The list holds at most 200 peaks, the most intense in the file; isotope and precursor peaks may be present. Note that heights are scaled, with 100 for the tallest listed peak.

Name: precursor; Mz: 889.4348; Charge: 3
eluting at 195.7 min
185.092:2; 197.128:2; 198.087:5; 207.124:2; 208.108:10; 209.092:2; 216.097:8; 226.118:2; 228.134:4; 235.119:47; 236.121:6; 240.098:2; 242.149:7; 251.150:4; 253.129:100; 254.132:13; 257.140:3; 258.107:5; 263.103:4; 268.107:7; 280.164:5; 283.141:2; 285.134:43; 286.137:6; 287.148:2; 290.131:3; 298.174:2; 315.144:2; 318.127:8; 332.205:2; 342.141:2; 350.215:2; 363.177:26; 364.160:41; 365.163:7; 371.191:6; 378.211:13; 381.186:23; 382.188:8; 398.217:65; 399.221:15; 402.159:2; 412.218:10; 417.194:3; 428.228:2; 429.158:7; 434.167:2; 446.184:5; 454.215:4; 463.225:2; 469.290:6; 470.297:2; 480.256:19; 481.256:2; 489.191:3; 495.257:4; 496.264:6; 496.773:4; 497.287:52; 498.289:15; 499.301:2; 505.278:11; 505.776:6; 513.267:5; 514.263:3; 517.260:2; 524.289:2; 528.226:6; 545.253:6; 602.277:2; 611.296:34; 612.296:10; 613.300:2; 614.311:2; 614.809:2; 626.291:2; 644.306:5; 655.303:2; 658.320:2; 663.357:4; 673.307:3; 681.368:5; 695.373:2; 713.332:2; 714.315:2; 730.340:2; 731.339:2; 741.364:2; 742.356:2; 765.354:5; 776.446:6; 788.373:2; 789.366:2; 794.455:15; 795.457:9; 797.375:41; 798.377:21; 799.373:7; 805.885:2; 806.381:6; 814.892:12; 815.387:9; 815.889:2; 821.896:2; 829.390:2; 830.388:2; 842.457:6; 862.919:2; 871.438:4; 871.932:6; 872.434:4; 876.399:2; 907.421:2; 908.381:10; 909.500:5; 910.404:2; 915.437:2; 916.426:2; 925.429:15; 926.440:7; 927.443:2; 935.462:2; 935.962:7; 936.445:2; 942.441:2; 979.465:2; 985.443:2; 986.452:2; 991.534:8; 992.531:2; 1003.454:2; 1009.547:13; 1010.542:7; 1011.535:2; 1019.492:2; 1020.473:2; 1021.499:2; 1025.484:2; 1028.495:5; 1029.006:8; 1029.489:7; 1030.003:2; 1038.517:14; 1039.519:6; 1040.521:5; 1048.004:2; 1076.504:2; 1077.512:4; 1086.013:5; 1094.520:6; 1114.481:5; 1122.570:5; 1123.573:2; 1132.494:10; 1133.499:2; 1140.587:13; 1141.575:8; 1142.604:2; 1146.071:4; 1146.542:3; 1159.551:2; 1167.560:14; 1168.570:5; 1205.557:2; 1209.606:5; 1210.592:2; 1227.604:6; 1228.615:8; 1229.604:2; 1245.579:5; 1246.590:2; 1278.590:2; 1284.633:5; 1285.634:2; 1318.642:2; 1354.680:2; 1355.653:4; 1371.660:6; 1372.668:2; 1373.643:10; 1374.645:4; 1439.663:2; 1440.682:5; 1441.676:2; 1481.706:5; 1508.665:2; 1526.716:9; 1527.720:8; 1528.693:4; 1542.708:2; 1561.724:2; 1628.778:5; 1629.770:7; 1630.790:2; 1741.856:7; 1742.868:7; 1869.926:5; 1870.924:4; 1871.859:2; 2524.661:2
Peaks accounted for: 253.129 -> y2 +PH; 381.186 -> y3 +Q; 480.256 -> y4 +V; 611.296 -> y5 +M; 797.375 -> y6 +W; 925.429 -> y7 +Q; 463.225 -> y7(2+); 1038.517 -> y8 +L; 1167.560 -> y9 +E; 1439.663 -> y12 +GSQ; 1526.716 -> y13 +S; 285.134 -> b2 +FH; 398.217 -> b3 +L; 497.287 -> b4 +V; 681.368 -> b6 +PS; 794.455 -> b7 +I; 1009.547 -> b9 +NT; 505.278 -> b9(2+); 1140.587 -> b10 +M; 1227.604 -> b11 +S; 1284.633 -> b12 +G; 1371.660 -> b13 +S; 1628.778 -> b15 +QE; 814.892 -> b15(2+); 1741.856 -> b16 +L; 871.438 -> b16(2+); 1869.926 -> b17 +Q; 935.462 -> b17(2+); 1028.495 -> b18(2+) +W; 235.119 -> y2-H2O; 363.177 -> y3-H2O; 364.160 -> y3-NH3; 1021.499 -> y8-NH3; 1278.590 -> y10-NH3; 1076.504 -> y19-H2O(2+); 663.357 -> b6-H2O; 776.446 -> b7-H2O; 991.534 -> b9-H2O; 496.264 -> b9-H2O(2+); 1122.570 -> b10-H2O; 1209.606 -> b11-H2O; 1210.592 -> b11-NH3; 1481.706 -> b14-H2O; 741.364 -> b14-H2O(2+); 805.885 -> b15-H2O(2+); 806.381 -> b15-NH3(2+); 862.919 -> b16-NH3(2+); 1019.492 -> b18-H2O(2+); 257.140 -> a2; 469.290 -> a4; 185.092 -> internal PS; 197.128 -> internal VP; 198.087 -> internal NT-H2O; 216.097 -> internal NT; 226.118 -> internal QP; 228.134 -> internal IN; 240.098 -> internal QE-H2O; 242.149 -> internal LQ; 251.150 -> internal HL; 258.107 -> internal QE; 280.164 -> internal PSI-H2O; 287.148 -> internal QW-CO; 290.131 -> internal WM-CO; 298.174 -> internal PSI; 315.144 -> internal QW; 318.127 -> internal WM; 350.215 -> internal HLV; 371.191 -> internal QEL; 402.159 -> internal GSQE; 412.218 -> internal PSIN; 417.194 -> internal WMV; 428.228 -> internal LQW; 434.167 -> internal NTMS; 446.184 -> internal QWM; 513.267 -> internal PSINT; 545.253 -> internal QWMV; 644.306 -> internal PSINTM; 236.121 -> y2-H2O M+1; 254.132 -> y2 M+1; 286.137 -> b2 M+1; 365.163 -> y3-NH3 M+1; 382.188 -> y3 M+1; 399.221 -> b3 M+1; 470.297 -> a4 M+1; 481.256 -> y4 M+1; 498.289 -> b4 M+1; 505.776 -> b9(2+) M+1; 612.296 -> y5 M+1; 613.300 -> y5 M+2; 795.457 -> b7 M+1; 798.377 -> y6 M+1; 815.387 -> b15(2+) M+1; 815.889 -> b15(2+) M+2; 871.932 -> b16(2+) M+1; 872.434 -> b16(2+) M+2; 926.440 -> y7 M+1; 927.443 -> y7 M+2; 992.531 -> b9-H2O M+1; 1010.542 -> b9 M+1; 1039.519 -> y8 M+1; 1040.521 -> y8 M+2; 1123.573 -> b10-H2O M+1; 1168.570 -> y9 M+1; 1228.615 -> b11 M+1; 1285.634 -> b12 M+1; 1372.668 -> b13 M+1; 1527.720 -> y13 M+1; 1629.770 -> b15 M+1; 1742.868 -> b16 M+1; 1870.924 -> b17 M+1
First choice: FHLVPSINTMSGSQELQWMVQPH
Conf.: 0.99
Precursor mass error: +1.7 ppm
Protein match: Fos-related antigen 1 (FOSL1, P15407)
Residues: 35-57
Protein's organism: Homo sapiens

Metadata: Organism(s): Homo sapiens. Recorded for this sample: strain: LoVo. The fragmentation method was HCD.